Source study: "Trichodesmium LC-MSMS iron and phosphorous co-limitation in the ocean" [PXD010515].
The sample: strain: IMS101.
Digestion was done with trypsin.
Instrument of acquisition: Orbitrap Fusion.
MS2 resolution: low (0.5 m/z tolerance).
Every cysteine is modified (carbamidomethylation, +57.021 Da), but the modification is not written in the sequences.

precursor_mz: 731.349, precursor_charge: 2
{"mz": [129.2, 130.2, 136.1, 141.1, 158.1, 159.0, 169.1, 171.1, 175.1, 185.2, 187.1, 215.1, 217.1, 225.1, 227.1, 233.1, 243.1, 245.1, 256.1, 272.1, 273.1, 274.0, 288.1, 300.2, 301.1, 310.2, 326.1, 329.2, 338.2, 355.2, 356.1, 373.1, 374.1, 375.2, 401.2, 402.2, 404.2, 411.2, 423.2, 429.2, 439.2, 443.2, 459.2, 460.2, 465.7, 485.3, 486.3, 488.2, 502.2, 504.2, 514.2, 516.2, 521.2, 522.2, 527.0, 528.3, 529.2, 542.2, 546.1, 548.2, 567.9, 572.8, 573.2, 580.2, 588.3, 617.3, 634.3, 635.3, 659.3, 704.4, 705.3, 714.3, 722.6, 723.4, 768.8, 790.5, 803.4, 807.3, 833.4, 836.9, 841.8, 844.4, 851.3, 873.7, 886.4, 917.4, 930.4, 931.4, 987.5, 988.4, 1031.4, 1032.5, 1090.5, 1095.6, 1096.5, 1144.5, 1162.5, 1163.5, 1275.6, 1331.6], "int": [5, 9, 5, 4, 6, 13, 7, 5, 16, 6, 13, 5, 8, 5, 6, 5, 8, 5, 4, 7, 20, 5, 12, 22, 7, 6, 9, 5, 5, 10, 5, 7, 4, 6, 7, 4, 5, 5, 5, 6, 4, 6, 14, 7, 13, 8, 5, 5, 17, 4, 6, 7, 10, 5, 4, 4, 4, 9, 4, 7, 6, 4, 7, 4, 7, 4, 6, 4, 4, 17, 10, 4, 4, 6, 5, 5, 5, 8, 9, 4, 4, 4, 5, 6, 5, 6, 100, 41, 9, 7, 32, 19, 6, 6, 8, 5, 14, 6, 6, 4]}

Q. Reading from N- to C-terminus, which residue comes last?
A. Arginine [R].

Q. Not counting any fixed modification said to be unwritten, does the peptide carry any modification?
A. No, nothing to report.

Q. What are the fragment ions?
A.
* 175.1 = y1
* 502.2 = y4
* 617.3 = y5
* 704.4 = y6
* 833.4 = y7
* 930.4 = y8
* 465.7 = y8(2+)
* 1031.4 = y9
* 1162.5 = y10
* 1275.6 = y11
* 187.1 = b2
* 300.2 = b3
* 158.1 = y1-NH3
* 273.1 = y2-NH3
* 485.3 = y4-NH3
* 169.1 = b2-H2O
* 514.2 = b5-H2O
* 159.0 = a2
* 504.2 = a5
* 705.3 = y6 M+1
* 931.4 = y8 M+1
* 1032.5 = y9 M+1
* 1163.5 = y10 M+1

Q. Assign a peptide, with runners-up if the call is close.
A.
#1 GELMTPESDLVDR	99%

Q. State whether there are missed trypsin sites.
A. The peptide contains none.